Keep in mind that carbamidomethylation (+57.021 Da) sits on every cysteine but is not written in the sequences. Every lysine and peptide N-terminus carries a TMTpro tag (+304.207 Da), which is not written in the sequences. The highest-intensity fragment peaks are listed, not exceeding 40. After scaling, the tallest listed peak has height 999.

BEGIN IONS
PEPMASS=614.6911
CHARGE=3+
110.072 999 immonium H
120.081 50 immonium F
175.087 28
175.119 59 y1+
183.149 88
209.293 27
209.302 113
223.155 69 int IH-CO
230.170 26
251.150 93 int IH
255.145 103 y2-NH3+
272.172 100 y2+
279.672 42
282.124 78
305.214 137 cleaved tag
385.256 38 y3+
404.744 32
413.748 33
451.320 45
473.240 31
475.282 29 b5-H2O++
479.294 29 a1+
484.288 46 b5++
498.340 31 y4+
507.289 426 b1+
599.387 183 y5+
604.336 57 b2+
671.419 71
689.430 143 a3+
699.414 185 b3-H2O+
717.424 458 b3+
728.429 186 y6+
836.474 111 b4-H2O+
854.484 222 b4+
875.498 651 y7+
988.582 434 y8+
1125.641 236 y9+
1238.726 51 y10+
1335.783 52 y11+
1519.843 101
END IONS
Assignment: W(+15.99)PIHLFETLLPR
How sure: good
Calculated mass: 1841.0524 Da
Precursor mass error: -0.5 ppm
Explained intensity: 88%
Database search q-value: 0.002
Protein match: Alpha-1,4 glucan phosphorylase (PYGM, A0A9F5J0H7)
Species: Python bivittatus
Order taken from the database: none

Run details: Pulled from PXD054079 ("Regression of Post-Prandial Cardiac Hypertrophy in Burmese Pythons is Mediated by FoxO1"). The sample analysed here came from Python bivittatus. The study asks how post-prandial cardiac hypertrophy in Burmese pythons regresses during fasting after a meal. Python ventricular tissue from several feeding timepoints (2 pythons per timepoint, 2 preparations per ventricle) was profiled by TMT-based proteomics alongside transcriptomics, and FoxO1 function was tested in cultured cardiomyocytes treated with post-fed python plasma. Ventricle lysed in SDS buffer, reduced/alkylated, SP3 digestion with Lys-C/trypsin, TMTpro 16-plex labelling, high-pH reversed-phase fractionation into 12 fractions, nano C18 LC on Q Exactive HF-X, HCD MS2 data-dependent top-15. Sample details: material: heart ventricle tissue; mixed: pooled feeding timepoints (TMT multiplex). Proteolytic enzyme: trypsin. These spectra were measured on Q Exactive HF-X. Fragment m/z values are singly charged equivalents where a charge could be assigned, and as recorded otherwise.